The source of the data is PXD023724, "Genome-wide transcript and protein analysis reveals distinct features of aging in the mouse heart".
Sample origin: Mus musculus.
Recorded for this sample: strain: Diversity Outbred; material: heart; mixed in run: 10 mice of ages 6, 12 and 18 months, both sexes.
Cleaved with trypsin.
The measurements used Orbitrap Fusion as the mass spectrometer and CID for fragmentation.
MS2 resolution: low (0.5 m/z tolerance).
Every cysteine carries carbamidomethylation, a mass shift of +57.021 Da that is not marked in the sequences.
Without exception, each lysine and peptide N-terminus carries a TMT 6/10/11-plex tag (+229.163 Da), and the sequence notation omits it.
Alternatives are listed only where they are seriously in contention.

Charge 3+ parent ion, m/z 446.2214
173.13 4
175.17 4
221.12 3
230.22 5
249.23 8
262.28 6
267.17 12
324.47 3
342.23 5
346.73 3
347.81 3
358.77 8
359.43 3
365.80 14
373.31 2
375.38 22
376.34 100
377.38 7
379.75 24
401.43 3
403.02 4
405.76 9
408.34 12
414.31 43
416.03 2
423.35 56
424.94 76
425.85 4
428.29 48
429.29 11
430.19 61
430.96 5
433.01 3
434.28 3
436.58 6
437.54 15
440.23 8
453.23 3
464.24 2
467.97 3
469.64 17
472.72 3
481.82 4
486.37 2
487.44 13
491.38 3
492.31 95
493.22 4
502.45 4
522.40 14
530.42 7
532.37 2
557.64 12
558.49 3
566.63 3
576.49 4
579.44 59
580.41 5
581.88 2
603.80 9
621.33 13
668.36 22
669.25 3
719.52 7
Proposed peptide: M[+15.9949]DEHGFISR - almost certain
Precursor error: -1.5 ppm
Backbone bonds with an ion: 7 of 8
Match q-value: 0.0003
Protein match: Heat shock protein beta-3 (Hspb3, Q9QZ57)
Identified fragments:
175.17,y1
262.28,y2
358.77,y6^2
375.38,y3
379.75,b4^2
408.34,b5^2
423.35,y7^2
481.82,b6^2
492.31,b2
493.22,b2+i
522.40,y4
579.44,y5
580.41,y5+i
581.88,b8^2
621.33,b3